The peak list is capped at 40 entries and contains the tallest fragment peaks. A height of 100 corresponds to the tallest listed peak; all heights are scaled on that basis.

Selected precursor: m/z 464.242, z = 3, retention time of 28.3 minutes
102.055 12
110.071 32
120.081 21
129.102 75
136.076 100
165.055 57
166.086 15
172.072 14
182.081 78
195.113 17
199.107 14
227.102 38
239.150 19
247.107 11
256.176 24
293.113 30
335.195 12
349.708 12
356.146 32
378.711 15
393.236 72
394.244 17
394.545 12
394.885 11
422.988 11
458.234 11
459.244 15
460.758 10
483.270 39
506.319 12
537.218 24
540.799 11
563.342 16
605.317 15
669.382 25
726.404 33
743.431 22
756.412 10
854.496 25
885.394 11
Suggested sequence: VRHLGYKPEEY [0.99]
Modified residues: none | Monoisotopic mass: 1389.7041 Da | Explained intensity: 61% | Cleavages seen: 8 of 10 | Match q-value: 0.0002 | Protein's organism: Homo sapiens | Residues the ladder does not order: V1-R2, P8-E9
Assigned peaks: immonium E at 102.055, immonium H at 110.071, b2-NH3++ at 120.081, immonium Y at 136.076, y1 at 182.081, int PE-CO at 199.107, int PE at 227.102, b2-NH3 at 239.150, b2 at 256.176, y2-H2O at 293.113, int PEE at 356.146, b3 at 393.236, precursor-H2O+++ at 458.234, b4 at 506.319, y4 at 537.218, b9++ at 540.799, b5 at 563.342, b10++ at 605.317, b6 at 726.404, b7 at 854.496, y7 at 885.394

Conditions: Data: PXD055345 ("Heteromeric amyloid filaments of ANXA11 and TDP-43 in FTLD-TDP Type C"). The sample was taken from Homo sapiens. Sample details: material: prefrontal cortex, sarkosyl-insoluble filament extract; clinical group: FTLD-TDP type C; extract: sarkosyl-insoluble, chymotrypsin digest; fraction: 3. Proteolysis was carried out with chymotrypsin. For these measurements the instrument was Q Exactive Plus and fragmentation was done by HCD.